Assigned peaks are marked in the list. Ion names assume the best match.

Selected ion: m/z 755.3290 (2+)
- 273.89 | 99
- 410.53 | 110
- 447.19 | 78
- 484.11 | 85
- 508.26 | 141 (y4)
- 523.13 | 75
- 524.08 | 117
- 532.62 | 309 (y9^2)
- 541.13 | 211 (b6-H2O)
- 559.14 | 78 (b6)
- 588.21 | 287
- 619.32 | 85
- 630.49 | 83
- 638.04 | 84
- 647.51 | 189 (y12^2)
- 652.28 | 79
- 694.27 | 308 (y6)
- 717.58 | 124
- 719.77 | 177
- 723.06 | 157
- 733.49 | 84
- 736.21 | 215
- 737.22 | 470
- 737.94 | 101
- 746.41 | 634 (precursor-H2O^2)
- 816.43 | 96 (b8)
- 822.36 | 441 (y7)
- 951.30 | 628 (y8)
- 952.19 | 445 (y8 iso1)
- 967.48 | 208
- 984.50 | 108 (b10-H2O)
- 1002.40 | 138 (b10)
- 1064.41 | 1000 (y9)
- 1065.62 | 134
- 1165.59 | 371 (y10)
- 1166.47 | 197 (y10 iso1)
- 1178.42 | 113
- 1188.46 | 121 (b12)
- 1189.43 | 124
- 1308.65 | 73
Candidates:
1. SEGATIEQGEADM[+15.9949]R | 99%
Precursor error: +1.4 ppm | Explained intensity: 63% | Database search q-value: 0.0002 | Protein match: C-terminal processing peptidase (KP509_28G040700, A0A8T2RBF8) | Protein positions: 275-288 | Precursor neutral mass: 1508.643 Da

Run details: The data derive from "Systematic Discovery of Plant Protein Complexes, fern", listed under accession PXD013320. Material from Ceratopteris richardii was analysed. Sample conditions: run type: fraction series; material: frond extract; extract: native extract, size exclusion chromatography. Protease used: trypsin. Instrument of acquisition: Orbitrap Fusion. Fragment m/z values are accurate only to about 0.5.